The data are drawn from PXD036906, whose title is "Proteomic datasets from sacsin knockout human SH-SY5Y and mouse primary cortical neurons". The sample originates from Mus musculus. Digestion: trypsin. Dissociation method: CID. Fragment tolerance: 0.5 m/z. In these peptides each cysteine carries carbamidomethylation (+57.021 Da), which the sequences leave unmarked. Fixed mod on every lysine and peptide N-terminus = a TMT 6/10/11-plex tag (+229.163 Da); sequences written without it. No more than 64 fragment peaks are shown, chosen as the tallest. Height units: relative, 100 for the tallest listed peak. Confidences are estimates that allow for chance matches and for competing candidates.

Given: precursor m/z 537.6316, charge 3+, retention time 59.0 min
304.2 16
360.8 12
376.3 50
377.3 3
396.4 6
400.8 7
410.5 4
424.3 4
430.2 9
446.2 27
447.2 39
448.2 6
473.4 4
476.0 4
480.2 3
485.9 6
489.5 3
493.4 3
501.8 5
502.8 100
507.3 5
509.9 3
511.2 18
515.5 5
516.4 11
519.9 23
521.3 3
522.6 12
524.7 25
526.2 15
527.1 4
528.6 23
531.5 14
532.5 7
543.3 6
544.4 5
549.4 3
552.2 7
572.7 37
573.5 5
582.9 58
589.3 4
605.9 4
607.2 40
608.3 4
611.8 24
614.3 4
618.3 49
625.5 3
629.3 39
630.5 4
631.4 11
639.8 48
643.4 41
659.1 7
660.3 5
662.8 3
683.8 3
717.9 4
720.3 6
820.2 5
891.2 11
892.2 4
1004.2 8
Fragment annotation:
376.3 → y1
447.2 → y2
607.2 → y3
304.2 → y3++
720.3 → y4
360.8 → y4++
614.3 → y8++
662.8 → y9++
660.3 → b4
891.2 → b6
446.2 → b6++
502.8 → b7++
582.9 → b8++
618.3 → b9++
430.2 → y2-NH3
531.5 → parent-H2O+++
377.3 → y1 13C
448.2 → y2 13C
608.3 → y3 13C
892.2 → b6 13C
Match: GPYICALCAK, probability 99%
Mods: only the fixed ones; Molecular formula: C66[13C]8H121N15[15N]2O18S2; Calculated mass: 1609.8726 Da; Mass error: +0.2 ppm; Explained intensity: 50%; Bond coverage: 7 of 9; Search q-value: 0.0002; Source protein: Myc-associated zinc finger protein (Maz, P56671); Position in protein: 188-197; Species: Mus musculus; Precursor neutral mass: 1609.873 Da; Stretches of unproven order: Y3-I4, C5-A6